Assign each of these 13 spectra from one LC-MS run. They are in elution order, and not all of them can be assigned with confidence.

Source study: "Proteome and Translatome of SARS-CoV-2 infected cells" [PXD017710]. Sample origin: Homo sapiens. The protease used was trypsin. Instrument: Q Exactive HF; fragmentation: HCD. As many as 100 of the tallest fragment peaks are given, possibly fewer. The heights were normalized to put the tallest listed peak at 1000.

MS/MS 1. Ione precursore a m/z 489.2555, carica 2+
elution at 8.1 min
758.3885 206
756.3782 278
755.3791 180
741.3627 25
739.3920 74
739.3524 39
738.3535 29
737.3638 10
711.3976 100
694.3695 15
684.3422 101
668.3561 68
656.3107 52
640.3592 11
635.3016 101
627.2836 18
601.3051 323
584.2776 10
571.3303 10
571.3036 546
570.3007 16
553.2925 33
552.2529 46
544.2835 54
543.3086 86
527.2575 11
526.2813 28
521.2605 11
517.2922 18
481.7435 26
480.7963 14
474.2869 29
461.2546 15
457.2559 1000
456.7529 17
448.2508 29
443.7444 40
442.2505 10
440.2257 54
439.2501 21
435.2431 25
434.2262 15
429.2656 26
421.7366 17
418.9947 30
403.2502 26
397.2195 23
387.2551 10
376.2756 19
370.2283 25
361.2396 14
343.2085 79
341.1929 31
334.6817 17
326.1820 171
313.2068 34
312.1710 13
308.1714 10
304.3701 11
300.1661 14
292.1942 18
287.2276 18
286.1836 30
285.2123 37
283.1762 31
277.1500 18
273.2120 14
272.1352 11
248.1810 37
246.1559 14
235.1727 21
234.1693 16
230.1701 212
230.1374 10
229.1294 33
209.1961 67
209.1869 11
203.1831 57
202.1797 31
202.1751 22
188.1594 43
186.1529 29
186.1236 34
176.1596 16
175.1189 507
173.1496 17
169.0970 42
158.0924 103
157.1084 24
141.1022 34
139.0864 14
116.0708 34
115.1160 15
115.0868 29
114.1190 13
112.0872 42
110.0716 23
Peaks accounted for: 175.12 is y1, 246.16 is y2, 343.21 is y3, 457.26 is y4, 229.13 is y4(2+), 544.28 is y5, 601.31 is y6, 434.23 is b2, 521.26 is b3, 635.30 is b4, 157.11 is y1-H2O, 158.09 is y1-NH3, 326.18 is y3-NH3, 440.23 is y4-NH3, 527.26 is y5-NH3, 584.28 is y6-NH3, 370.23 is b2-CH4SO, 571.30 is b4-CH4SO, 668.36 is b5-CH4SO, 739.39 is b6-CH4SO, 141.10 is internal-PA-CO, 169.10 is internal-PA, 112.09 is imm(R-NH3), 230.17 is intact tag
Best match: (tmt)-M(ox)GSNPAR (secure)

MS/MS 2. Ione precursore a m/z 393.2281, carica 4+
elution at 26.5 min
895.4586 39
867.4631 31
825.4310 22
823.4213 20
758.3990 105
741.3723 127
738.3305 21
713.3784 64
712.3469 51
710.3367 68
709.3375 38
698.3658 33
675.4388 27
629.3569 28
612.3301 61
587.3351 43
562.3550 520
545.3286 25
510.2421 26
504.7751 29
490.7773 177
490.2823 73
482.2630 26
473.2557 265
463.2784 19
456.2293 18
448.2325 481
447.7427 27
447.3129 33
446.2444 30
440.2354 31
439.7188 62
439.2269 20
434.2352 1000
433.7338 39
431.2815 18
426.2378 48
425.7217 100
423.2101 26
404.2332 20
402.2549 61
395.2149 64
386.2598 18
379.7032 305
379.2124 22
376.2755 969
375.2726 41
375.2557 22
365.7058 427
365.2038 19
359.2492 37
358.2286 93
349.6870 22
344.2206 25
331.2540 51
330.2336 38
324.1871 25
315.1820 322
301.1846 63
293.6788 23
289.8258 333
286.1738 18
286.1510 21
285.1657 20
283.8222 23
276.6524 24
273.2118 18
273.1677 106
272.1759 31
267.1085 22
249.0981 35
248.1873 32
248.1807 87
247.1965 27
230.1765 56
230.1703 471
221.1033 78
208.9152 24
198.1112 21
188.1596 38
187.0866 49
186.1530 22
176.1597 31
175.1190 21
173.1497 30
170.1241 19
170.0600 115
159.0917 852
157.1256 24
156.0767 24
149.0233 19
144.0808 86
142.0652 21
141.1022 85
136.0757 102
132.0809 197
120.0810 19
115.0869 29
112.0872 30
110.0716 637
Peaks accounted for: 376.28 is y1, 562.36 is y2, 675.44 is y3, 358.23 is b1, 473.26 is b2, 629.36 is b3, 315.18 is b3(2+), 758.40 is b4, 379.70 is b4(2+), 895.46 is b5, 448.23 is b5(2+), 504.78 is b6(2+), 359.25 is y1-NH3, 545.33 is y2-NH3, 273.17 is y2-NH3(2+), 456.23 is b2-NH3, 612.33 is b3-NH3, 741.37 is b4-NH3, 439.23 is b5-H2O(2+), 439.72 is b5-NH3(2+), 330.23 is a1, 867.46 is a5, 249.10 is internal-EH-H2O, 267.11 is internal-EH, 286.15 is internal-RE, 423.21 is internal-REH, 110.07 is imm(H), 112.09 is imm(R-NH3), 159.09 is imm(W), 230.17 is intact tag
Best match: (tmt)-QDREHLWK(tmt) (secure)

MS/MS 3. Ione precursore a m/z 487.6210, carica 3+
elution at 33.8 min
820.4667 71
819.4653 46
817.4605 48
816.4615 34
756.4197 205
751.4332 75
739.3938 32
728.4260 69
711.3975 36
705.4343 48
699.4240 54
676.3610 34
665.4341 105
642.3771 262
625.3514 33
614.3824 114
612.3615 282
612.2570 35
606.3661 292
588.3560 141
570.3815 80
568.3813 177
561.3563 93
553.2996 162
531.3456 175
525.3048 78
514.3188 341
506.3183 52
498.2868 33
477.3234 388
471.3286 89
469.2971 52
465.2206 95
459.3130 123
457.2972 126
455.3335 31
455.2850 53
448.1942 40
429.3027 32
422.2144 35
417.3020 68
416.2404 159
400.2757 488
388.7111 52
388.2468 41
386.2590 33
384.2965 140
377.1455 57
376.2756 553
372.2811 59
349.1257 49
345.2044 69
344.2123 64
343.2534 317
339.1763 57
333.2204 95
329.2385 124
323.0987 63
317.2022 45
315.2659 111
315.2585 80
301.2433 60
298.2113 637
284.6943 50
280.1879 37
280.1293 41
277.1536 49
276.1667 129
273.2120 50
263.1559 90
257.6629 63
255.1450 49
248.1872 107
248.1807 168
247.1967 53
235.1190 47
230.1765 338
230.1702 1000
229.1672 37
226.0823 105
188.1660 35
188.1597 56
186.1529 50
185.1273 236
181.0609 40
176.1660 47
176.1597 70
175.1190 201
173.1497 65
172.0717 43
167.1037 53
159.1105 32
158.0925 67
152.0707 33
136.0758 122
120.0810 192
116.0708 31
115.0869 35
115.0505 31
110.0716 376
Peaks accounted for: 376.28 is y1, 477.32 is y2, 606.37 is y3, 705.43 is y4, 343.25 is b1, 400.28 is b2, 514.32 is b3, 642.38 is b4, 756.42 is b5, 459.31 is y2-H2O, 588.36 is y3-H2O, 344.21 is y4-H2O(2+), 625.35 is b4-NH3, 739.39 is b5-NH3, 315.26 is a1, 372.28 is a2, 614.38 is a4, 728.43 is a5, 230.17 is intact tag
Best match: (tmt)-LGNQNVETK(tmt) (secure)

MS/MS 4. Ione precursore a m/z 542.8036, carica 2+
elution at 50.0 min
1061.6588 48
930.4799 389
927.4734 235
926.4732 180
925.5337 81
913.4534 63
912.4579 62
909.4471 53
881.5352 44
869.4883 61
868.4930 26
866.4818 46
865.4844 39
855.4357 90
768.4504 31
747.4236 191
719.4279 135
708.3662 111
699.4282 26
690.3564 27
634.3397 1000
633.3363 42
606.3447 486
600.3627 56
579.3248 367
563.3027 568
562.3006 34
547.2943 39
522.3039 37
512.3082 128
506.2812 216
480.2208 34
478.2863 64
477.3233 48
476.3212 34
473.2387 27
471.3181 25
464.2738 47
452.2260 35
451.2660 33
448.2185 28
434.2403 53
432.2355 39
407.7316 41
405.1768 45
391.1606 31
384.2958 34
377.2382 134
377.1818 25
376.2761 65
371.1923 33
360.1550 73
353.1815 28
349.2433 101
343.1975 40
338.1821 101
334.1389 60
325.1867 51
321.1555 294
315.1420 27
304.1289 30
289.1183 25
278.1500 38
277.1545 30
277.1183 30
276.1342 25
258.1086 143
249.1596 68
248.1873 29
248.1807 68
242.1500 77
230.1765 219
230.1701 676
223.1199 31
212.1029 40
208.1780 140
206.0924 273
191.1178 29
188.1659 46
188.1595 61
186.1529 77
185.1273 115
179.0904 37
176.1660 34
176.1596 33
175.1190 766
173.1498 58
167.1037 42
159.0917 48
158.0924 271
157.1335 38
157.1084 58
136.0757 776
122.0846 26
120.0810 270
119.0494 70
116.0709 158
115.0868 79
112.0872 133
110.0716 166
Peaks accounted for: 175.12 is y1, 338.18 is y2, 451.27 is y3, 522.30 is y4, 579.32 is y5, 708.37 is y6, 377.24 is b1, 506.28 is b2, 563.30 is b3, 634.34 is b4, 747.42 is b5, 157.11 is y1-H2O, 158.09 is y1-NH3, 321.16 is y2-NH3, 434.24 is y3-NH3, 562.30 is y5-NH3, 690.36 is y6-H2O, 349.24 is a1, 478.29 is a2, 606.34 is a4, 719.43 is a5, 157.13 is internal-AI-CO, 185.13 is internal-AI, 242.15 is internal-GAI, 249.16 is internal-IY-CO, 258.11 is internal-EGA, 277.15 is internal-IY, 371.19 is internal-EGAI, 112.09 is imm(R-NH3), 120.08 is imm(F), 136.08 is imm(Y), 230.17 is intact tag
Best match: (tmt)-FEGAIYR (secure)

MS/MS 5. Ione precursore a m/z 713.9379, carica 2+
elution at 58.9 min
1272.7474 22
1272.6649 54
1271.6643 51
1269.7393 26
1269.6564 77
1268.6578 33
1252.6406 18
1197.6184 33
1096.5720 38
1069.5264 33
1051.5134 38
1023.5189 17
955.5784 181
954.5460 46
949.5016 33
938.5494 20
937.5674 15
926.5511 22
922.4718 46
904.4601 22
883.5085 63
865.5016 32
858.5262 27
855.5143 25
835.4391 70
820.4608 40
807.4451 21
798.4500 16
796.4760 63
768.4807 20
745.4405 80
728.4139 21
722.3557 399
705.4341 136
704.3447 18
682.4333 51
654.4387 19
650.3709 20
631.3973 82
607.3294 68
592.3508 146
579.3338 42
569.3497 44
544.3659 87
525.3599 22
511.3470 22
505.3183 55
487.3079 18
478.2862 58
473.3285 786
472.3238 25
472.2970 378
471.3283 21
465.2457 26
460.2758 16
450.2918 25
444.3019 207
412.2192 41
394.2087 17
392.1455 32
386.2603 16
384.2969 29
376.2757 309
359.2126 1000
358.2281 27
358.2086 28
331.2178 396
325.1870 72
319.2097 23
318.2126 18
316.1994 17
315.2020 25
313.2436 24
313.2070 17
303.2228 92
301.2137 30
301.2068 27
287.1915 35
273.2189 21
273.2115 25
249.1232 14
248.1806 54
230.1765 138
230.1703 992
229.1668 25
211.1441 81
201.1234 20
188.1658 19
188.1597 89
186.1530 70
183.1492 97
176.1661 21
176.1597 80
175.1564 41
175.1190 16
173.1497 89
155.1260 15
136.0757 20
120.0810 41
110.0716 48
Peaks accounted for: 376.28 is y1, 473.33 is y2, 544.37 is y3, 631.40 is y4, 316.20 is y4(2+), 745.44 is y5, 858.53 is y6, 955.58 is y7, 359.21 is b1, 472.30 is b2, 569.35 is b3, 682.43 is b4, 796.48 is b5, 883.51 is b6, 954.55 is b7, 728.41 is y5-NH3, 937.57 is y7-H2O, 938.55 is y7-NH3, 865.50 is b6-H2O, 331.22 is a1, 444.30 is a2, 654.44 is a4, 768.48 is a5, 855.51 is a6, 926.55 is a7, 183.15 is internal-IP-CO, 211.14 is internal-IP, 325.19 is internal-PLN, 412.22 is internal-PLNS, 230.17 is intact tag
Best match: (tmt)-EIPLNSAPK(tmt) (secure)

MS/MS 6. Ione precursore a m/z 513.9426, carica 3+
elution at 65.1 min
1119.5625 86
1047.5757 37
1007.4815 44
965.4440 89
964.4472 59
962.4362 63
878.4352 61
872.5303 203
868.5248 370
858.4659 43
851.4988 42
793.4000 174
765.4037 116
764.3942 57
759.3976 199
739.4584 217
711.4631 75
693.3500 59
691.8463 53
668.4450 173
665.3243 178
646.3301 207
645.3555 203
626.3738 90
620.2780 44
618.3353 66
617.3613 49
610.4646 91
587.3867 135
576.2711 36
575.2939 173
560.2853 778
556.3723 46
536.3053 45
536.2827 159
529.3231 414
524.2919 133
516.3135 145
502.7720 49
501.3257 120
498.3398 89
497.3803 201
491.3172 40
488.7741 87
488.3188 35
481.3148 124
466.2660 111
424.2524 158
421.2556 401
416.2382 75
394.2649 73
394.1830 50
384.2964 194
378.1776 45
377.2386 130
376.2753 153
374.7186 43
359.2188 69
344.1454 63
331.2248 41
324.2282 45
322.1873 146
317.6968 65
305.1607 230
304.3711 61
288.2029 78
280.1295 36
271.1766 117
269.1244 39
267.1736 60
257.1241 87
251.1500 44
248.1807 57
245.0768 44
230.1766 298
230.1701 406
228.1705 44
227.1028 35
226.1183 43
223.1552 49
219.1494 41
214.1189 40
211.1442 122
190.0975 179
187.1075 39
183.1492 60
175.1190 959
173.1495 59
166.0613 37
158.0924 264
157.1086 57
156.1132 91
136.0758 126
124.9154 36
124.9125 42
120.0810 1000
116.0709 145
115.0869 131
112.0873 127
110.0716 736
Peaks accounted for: 175.12 is y1, 322.19 is y2, 421.26 is y3, 536.28 is y4, 665.32 is y5, 764.39 is y6, 878.44 is y7, 1007.48 is y8, 377.24 is b1, 267.17 is b2(2+), 502.77 is b6(2+), 1119.56 is b7, 560.29 is b7(2+), 157.11 is y1-H2O, 158.09 is y1-NH3, 305.16 is y2-NH3, 516.31 is b2-NH3, 645.36 is b3-NH3, 759.40 is b4-NH3, 858.47 is b5-NH3, 344.15 is internal-VED, 112.09 is imm(R-NH3), 120.08 is imm(F), 230.17 is intact tag
Best match: (tmt)-FRENVEDVFR (secure)

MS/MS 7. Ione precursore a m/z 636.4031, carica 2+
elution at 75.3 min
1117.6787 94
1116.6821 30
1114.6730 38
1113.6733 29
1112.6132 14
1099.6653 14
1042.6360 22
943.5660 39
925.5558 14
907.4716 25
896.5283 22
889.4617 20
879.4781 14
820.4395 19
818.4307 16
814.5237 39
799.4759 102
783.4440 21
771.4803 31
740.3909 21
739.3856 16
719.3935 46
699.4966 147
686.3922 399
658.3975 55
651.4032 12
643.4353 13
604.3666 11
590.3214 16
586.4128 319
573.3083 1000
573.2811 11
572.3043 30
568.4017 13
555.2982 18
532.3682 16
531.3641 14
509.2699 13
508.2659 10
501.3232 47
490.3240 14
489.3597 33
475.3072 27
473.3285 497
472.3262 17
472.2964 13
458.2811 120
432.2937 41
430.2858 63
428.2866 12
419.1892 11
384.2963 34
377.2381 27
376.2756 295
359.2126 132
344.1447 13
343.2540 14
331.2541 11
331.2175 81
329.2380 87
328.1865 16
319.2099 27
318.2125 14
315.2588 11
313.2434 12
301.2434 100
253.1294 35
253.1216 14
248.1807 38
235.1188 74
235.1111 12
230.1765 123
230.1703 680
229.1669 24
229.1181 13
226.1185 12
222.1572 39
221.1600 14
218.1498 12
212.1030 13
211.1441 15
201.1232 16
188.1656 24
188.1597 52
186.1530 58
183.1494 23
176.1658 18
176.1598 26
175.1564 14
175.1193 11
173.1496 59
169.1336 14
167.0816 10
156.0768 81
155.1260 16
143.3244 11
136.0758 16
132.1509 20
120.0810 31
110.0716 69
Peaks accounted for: 376.28 is y1, 489.36 is y2, 586.41 is y3, 699.50 is y4, 814.52 is y5, 943.57 is y6, 329.24 is b1, 458.28 is b2, 573.31 is b3, 686.39 is b4, 783.44 is b5, 896.53 is b6, 568.40 is y3-H2O, 925.56 is y6-H2O, 555.30 is b3-H2O, 301.24 is a1, 430.29 is a2, 658.40 is a4, 183.15 is internal-LP-CO, 201.12 is internal-DL-CO, 211.14 is internal-LP, 229.12 is internal-DL, 230.17 is intact tag
Best match: (tmt)-VEDLPLK(tmt) (favoured) / (tmt)-EVDLIPK(tmt) (outside chance)
The evidence is split between these peptides.

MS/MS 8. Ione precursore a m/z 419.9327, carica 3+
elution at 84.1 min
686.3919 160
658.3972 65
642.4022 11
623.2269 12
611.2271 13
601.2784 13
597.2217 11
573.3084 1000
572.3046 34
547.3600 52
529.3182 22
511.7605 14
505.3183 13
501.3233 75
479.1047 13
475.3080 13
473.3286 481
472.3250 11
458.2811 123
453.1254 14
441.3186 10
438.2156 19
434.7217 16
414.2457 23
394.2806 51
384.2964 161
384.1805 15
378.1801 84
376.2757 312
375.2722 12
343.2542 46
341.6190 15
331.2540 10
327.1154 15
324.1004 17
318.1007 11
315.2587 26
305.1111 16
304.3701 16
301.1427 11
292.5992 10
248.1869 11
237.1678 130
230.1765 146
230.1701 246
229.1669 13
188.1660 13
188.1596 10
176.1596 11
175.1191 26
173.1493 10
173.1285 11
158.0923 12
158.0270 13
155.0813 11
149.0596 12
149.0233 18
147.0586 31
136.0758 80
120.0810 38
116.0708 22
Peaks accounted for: 376.28 is y1, 473.33 is y2, 237.17 is y2(2+), 229.17 is y4(3+), 343.25 is b1, 458.28 is b2, 573.31 is b3, 686.39 is b4, 315.26 is a1, 658.40 is a4, 230.17 is intact tag
Best match: (tmt)-LDDLVPK(tmt) (secure)

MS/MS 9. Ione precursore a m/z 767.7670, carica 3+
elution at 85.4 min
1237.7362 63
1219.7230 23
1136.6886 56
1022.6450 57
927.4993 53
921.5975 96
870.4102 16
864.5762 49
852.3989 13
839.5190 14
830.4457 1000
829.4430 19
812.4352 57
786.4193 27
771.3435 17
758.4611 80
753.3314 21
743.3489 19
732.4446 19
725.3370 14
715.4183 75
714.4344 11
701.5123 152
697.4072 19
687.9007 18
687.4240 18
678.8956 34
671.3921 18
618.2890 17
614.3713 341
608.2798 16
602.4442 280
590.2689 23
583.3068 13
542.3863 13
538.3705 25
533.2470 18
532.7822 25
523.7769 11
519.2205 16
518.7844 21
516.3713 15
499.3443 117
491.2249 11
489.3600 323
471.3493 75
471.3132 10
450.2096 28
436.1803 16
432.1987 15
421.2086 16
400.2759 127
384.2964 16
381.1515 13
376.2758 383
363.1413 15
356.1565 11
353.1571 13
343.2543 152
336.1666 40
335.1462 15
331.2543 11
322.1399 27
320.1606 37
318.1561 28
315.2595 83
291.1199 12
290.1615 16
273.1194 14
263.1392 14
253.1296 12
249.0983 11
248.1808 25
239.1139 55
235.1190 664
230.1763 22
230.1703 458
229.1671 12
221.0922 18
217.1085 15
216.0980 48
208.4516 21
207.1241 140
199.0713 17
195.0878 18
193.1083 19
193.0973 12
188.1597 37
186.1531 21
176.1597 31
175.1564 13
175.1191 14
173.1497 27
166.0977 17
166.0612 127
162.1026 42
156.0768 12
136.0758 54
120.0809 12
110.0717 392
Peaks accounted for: 376.28 is y1, 489.36 is y2, 602.44 is y3, 701.51 is y4, 864.58 is y5, 921.60 is y6, 1022.65 is y7, 1136.69 is y8, 1237.74 is y9, 687.90 is y10(2+), 343.25 is b1, 400.28 is b2, 499.34 is b3, 614.37 is b4, 715.42 is b5, 830.45 is b6, 927.50 is b7, 532.78 is b8(2+), 583.31 is b9(2+), 1219.72 is y9-H2O, 678.90 is y10-H2O(2+), 697.41 is b5-H2O, 812.44 is b6-H2O, 523.78 is b8-H2O(2+), 315.26 is a1, 471.35 is a3, 687.42 is a5, 193.10 is internal-GY-CO, 207.12 is internal-PH-CO, 216.10 is internal-TN, 221.09 is internal-GY, 235.12 is internal-PH, 239.11 is internal-HT, 263.14 is internal-YV, 273.12 is internal-NTG, 318.16 is internal-PHT-H2O, 320.16 is internal-GYV, 322.14 is internal-TGY, 335.15 is internal-HTN-H2O, 336.17 is internal-PHT, 353.16 is internal-HTN, 421.21 is internal-TGYV, 436.18 is internal-NTGY, 450.21 is internal-PHTN, 608.28 is internal-PHTNTG, 110.07 is imm(H), 136.08 is imm(Y), 230.17 is intact tag
Best match: (tmt)-LGVDTDPHTNTGYVIIK(tmt) (secure)

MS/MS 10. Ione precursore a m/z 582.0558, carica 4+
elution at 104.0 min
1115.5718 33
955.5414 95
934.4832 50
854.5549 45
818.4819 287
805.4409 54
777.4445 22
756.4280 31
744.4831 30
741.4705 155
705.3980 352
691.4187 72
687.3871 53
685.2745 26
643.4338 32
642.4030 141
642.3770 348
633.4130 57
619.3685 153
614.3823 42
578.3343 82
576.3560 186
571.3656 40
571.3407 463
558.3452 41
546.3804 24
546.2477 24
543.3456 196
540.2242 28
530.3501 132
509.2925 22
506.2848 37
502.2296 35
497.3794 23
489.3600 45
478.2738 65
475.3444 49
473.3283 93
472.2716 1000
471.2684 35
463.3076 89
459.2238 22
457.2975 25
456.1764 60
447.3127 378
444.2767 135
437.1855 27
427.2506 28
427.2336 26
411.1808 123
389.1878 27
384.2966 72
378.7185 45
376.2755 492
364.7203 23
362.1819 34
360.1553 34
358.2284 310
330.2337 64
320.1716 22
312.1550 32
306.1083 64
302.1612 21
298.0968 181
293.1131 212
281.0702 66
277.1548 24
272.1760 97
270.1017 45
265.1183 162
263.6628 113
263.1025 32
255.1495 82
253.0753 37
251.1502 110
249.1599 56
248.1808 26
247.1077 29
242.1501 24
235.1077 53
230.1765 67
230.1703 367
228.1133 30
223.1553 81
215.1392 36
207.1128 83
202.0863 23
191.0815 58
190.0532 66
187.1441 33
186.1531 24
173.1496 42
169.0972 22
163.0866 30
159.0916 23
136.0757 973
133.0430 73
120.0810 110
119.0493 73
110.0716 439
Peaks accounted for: 376.28 is y1, 447.31 is y2, 576.36 is y3, 705.40 is y4, 818.48 is y5, 955.54 is y6, 478.27 is y6(2+), 1115.57 is y7, 358.23 is b1, 472.27 is b2, 571.34 is b3, 642.38 is b4, 805.44 is b5, 934.48 is b6, 558.35 is y3-H2O, 687.39 is y4-H2O, 330.23 is a1, 444.28 is a2, 543.35 is a3, 614.38 is a4, 777.44 is a5, 207.11 is internal-AY-CO, 223.16 is internal-HL-CO, 235.11 is internal-AY, 249.16 is internal-YL-CO, 251.15 is internal-HL, 265.12 is internal-YE-CO, 270.10 is internal-C(cam)H-CO, 277.15 is internal-YL, 293.11 is internal-YE, 298.10 is internal-C(cam)H, 411.18 is internal-LC(cam)H, 437.19 is internal-YLC(cam), 456.18 is internal-YEY, 540.22 is internal-C(cam)HLE, 110.07 is imm(H), 133.04 is imm(C(cam)), 136.08 is imm(Y), 230.17 is intact tag
Best match: (tmt)-QNVAYEYLC(cam)HLEEAK(tmt) (secure)

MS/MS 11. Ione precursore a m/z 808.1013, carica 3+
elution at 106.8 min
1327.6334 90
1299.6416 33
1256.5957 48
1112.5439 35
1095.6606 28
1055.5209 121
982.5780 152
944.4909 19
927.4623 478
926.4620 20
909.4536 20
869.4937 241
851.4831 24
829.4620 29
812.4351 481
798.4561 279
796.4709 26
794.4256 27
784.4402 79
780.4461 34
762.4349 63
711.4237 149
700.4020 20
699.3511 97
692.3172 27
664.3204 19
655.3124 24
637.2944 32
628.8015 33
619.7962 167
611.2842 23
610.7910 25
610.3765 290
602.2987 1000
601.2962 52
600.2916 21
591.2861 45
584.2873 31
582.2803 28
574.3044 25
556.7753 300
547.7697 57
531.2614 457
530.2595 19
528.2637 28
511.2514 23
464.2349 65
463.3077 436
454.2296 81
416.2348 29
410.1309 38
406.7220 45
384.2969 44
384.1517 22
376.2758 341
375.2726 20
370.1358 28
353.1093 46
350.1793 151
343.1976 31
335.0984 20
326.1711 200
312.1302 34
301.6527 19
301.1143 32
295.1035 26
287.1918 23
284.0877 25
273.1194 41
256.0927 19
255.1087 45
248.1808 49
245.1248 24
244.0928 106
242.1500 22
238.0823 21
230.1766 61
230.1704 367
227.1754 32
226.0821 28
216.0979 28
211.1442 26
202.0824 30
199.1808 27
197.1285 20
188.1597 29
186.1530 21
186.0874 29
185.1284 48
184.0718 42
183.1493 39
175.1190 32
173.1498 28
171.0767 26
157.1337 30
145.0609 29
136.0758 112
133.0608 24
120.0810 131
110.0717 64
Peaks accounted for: 376.28 is y1, 463.31 is y2, 610.38 is y3, 711.42 is y4, 798.46 is y5, 869.49 is y6, 982.58 is y7, 1095.66 is y8, 287.19 is b1, 416.23 is b2, 531.26 is b3, 602.30 is b4, 699.35 is b5, 812.44 is b6, 927.46 is b7, 1055.52 is b8, 1112.54 is b9, 1256.60 is b11, 1327.63 is b12, 780.45 is y5-H2O, 851.48 is y6-H2O, 584.29 is b4-H2O, 794.43 is b6-H2O, 909.45 is b7-H2O, 574.30 is a4, 784.44 is a6, 1299.64 is a12, 145.06 is internal-GS, 157.13 is internal-AI-CO, 183.15 is internal-PL-CO, 184.07 is internal-GSG-H2O, 185.13 is internal-AI, 186.09 is internal-QG, 199.18 is internal-IL-CO, 202.08 is internal-GSG, 211.14 is internal-PL, 216.10 is internal-SGA, 227.18 is internal-IL, 242.15 is internal-GAI, 244.09 is internal-DQ, 255.11 is internal-QGS-H2O, 273.12 is internal-QGS, 301.11 is internal-DQG, 326.17 is internal-PLD, 454.23 is internal-PLDQ, 511.25 is internal-PLDQG, 120.08 is imm(F), 230.17 is intact tag
Best match: (tmt)-GEDAPLDQGSGAILASTFSK(tmt) (secure)

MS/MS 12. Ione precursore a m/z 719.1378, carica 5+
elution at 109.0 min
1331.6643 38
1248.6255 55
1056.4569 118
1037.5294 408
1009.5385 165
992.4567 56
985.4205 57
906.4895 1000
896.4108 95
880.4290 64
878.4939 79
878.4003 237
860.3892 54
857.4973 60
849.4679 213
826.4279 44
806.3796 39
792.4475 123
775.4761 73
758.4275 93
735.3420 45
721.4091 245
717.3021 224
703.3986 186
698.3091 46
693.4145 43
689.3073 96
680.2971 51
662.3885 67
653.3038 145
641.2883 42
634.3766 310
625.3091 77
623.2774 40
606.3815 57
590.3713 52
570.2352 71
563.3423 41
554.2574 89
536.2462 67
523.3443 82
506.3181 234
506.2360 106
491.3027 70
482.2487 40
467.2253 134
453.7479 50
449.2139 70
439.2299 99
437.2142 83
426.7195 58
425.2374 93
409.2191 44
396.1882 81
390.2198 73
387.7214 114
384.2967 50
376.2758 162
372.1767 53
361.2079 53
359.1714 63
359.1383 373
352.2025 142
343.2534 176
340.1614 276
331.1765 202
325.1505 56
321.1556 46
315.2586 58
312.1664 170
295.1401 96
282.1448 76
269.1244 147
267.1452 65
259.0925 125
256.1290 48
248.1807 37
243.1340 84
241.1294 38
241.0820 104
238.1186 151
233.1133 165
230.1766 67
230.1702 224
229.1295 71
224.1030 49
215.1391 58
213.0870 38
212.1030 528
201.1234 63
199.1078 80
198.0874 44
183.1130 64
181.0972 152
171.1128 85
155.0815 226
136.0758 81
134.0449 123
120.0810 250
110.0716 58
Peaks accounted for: 134.04 is y1, 233.11 is y2, 343.25 is b1, 506.32 is b2, 634.38 is b3, 721.41 is b4, 792.45 is b5, 849.47 is b6, 906.49 is b7, 1037.53 is b8, 1248.63 is b11, 703.40 is b4-H2O, 1331.66 is b12-CH4SO, 315.26 is a1, 606.38 is a3, 693.41 is a4, 878.49 is a7, 1009.54 is a8, 212.10 is internal-PGG, 238.12 is internal-GPT-H2O, 256.13 is internal-GPT, 269.12 is internal-PGGG, 282.14 is internal-PPS, 340.16 is internal-PGGGA, 359.14 is internal-PGGM(ox), 359.17 is internal-PGGF, 372.18 is internal-IEE, 396.19 is internal-PPSGG, 437.21 is internal-PGGGAP, 467.23 is internal-PPSGGA, 120.08 is imm(F), 136.08 is imm(Y), 230.17 is intact tag
Best match: (tmt)-LYQSAGGMPGGM(ox)PGGFPGGGAPPSGGASSGPTIEEVD (probable)

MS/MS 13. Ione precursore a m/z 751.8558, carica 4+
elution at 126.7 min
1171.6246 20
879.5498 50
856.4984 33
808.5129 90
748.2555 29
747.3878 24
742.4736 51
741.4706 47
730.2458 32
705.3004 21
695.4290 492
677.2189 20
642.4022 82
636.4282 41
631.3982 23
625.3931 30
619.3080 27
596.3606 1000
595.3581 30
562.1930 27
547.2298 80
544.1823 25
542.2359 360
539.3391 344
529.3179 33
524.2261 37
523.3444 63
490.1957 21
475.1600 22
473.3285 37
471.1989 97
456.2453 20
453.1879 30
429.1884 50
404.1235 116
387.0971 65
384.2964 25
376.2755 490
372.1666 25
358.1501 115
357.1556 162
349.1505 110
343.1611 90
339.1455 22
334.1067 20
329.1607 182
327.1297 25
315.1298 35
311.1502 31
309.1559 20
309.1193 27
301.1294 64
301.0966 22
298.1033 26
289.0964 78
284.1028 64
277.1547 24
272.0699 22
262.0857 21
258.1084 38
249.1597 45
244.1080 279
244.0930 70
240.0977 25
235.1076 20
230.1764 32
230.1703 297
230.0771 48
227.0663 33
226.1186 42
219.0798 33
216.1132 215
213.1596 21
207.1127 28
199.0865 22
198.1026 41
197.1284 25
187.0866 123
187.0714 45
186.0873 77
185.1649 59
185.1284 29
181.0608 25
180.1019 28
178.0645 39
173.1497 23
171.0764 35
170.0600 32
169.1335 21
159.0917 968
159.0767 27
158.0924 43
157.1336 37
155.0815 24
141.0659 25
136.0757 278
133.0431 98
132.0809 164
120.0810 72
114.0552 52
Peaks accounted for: 376.28 is y1, 539.34 is y2, 596.36 is y3, 695.43 is y4, 808.51 is y5, 879.55 is y6, 114.06 is b1, 171.08 is b2, 357.16 is b3, 471.20 is b4, 542.24 is b5, 705.30 is b6, 747.39 is y12-H2O(2+), 339.15 is b3-H2O, 453.19 is b4-H2O, 524.23 is b5-H2O, 329.16 is a3, 141.07 is internal-GT-H2O, 157.13 is internal-AI-CO, 158.09 is internal-NA-CO, 159.08 is internal-GT, 185.13 is internal-AI, 185.16 is internal-IV-CO, 186.09 is internal-NA, 187.07 is internal-AD, 207.11 is internal-AY-CO, 213.16 is internal-IV, 216.11 is internal-GW-CO, 219.08 is internal-M(ox)A, 230.08 is internal-DN, 235.11 is internal-AY, 244.09 is internal-QD, 244.11 is internal-GW, 249.16 is internal-YI-CO, 258.11 is internal-DAA, 262.09 is internal-TC(cam), 277.15 is internal-YI, 289.10 is internal-C(cam)Q, 301.13 is internal-WN, 315.13 is internal-QDA, 334.11 is internal-M(ox)AD, 343.16 is internal-IDN, 349.15 is internal-NAY, 358.15 is internal-GWN, 372.17 is internal-WNA, 404.12 is internal-C(cam)QD, 429.19 is internal-GWNA, 456.25 is internal-IDNL, 475.16 is internal-C(cam)QDA, 490.20 is internal-DNLM(ox), 133.04 is imm(C(cam)), 136.08 is imm(Y), 159.09 is imm(W), 230.17 is intact tag
Best match: (ac)-AGWNAYIDNLM(ox)ADGTC(cam)QDAAIVGYK(tmt) (secure)